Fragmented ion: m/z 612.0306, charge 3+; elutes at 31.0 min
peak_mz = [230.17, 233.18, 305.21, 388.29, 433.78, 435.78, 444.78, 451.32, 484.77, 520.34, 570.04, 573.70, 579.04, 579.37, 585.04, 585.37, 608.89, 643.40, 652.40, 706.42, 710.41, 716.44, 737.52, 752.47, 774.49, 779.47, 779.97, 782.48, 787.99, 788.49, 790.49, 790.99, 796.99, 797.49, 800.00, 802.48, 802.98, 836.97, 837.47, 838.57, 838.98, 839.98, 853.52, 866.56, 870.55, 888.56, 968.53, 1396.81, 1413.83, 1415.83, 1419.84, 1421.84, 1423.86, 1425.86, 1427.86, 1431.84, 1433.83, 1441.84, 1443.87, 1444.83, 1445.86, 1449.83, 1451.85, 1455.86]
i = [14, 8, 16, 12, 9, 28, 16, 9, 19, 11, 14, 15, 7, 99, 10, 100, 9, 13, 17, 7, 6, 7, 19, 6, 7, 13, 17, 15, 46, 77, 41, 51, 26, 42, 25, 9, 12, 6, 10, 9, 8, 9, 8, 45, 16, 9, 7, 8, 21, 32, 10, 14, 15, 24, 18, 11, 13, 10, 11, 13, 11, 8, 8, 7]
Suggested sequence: [+304.2071]-K[+304.2071]EPPRS[+79.9663]K[+304.2071] [0.95]
Modifications: a TMTpro tag on the N-terminus, a TMTpro tag on K1, phosphorylation on S6 and a TMTpro tag on K7; Mass error: +0.2 ppm; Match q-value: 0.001; Neutral mass: 1833.070 Da
Assignments: 305.21: tag ion | 433.78: b2 2+ | 435.78: y5-H3PO4 2+ | 451.32: y1 | 484.77: y5 2+ | 520.34: y2-H3PO4 | 579.37: precursor-H3PO4 3+ | 608.89: b5 2+ | 643.40: b6-H3PO4 2+ | 737.52: b1 | 838.57: a2 | 866.56: b2 | 870.55: y5-H3PO4 | 968.53: y5

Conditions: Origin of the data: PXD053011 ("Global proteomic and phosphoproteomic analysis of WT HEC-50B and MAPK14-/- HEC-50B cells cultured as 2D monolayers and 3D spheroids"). Organism(s): Homo sapiens. Experimental condition: strain: HEC-50B; material: cells; time: 12 days culture; extract: phosphopeptides (Fe-NTA enrichment); mixed conditions: wild type and MAPK14 knockout, 2D monolayer and 3D spheroid; fraction: 4. Cleaved with trypsin. The instrument was Orbitrap Exploris 480, and the fragmentation method was HCD.